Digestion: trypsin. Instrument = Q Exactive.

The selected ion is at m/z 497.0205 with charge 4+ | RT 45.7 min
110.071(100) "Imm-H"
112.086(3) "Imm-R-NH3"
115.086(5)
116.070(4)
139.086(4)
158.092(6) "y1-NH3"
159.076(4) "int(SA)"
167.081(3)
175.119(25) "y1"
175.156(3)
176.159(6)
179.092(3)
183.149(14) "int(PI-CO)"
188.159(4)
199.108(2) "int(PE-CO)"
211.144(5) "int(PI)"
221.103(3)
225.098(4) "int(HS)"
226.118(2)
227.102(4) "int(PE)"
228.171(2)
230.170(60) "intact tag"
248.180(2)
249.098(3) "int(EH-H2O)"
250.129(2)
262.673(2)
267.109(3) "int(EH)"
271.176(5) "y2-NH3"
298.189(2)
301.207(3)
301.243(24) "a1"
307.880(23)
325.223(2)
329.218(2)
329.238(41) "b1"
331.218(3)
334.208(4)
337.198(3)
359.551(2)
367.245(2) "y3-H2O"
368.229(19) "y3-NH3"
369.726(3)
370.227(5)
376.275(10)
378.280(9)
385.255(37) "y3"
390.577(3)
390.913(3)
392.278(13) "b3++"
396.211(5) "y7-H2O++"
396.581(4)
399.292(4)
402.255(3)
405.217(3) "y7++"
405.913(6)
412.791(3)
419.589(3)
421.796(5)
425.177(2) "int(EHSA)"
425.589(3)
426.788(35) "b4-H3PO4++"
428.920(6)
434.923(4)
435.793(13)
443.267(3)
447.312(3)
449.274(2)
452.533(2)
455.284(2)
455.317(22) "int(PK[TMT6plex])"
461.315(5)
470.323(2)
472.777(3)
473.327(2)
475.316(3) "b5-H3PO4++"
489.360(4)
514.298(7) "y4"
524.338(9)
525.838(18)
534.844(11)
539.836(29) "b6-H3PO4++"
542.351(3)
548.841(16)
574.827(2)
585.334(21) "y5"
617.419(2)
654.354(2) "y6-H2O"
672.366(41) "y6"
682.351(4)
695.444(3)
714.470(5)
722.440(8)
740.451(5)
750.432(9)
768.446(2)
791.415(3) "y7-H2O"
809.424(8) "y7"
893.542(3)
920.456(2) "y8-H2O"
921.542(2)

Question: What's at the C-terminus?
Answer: That is arginine (R).

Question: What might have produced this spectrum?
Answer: [TMT6plex]-VPK[TMT6plex]S[Phospho]PEHSAEPIR (confidence 0.99)

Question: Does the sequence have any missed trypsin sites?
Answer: Yes; the enzyme missed 1, after K3.

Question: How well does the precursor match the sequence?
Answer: From the calculated m/z, 497.0210, an error of -1.0 ppm follows.

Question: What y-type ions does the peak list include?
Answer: y1, y3, y4, y5, y6 and y7.